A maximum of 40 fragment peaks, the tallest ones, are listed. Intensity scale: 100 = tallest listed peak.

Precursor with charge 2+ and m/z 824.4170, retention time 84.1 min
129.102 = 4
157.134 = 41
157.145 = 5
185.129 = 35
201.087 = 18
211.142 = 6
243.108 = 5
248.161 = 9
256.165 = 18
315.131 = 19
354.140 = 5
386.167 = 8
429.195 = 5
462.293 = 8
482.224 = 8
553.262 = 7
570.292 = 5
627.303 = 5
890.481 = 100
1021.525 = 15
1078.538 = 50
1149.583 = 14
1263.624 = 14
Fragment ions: [(248.161, "y2 +TK"), (462.293, "y4 +TL"), (890.481, "y8"), (1021.525, "y9 +M"), (1078.538, "y10 +G"), (1149.583, "y11 +A"), (1263.624, "y12 +N"), (185.129, "b2 +AI"), (256.165, "b3 +A"), (570.292, "b6 +ENA"), (129.102, "y1-H2O"), (482.224, "b5-NH3"), (553.262, "b6-NH3"), (157.134, "a2"), (201.087, "AE internal"), (243.108, "NAG internal"), (315.131, "AEN internal"), (386.167, "AENA internal"), (429.195, "PTTE internal")]
Call: AIAENAGMPTTETLTK (near certain)
PTMs: none | Precursor error: +0.6 ppm | Intensity explained: 95% | Bonds covered: 9 of 15 | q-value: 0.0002 | Protein match: T-complex protein 1 subunit theta (cct-8, Q9N358) | Observed mass: 1646.819 Da | Order taken from the database: A1-I2, P9-E12, T13-L14, T15-K16

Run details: Source species: Caenorhabditis elegans. Enzyme used for proteolysis: trypsin. Spectra were recorded on Q Exactive HF using HCD fragmentation.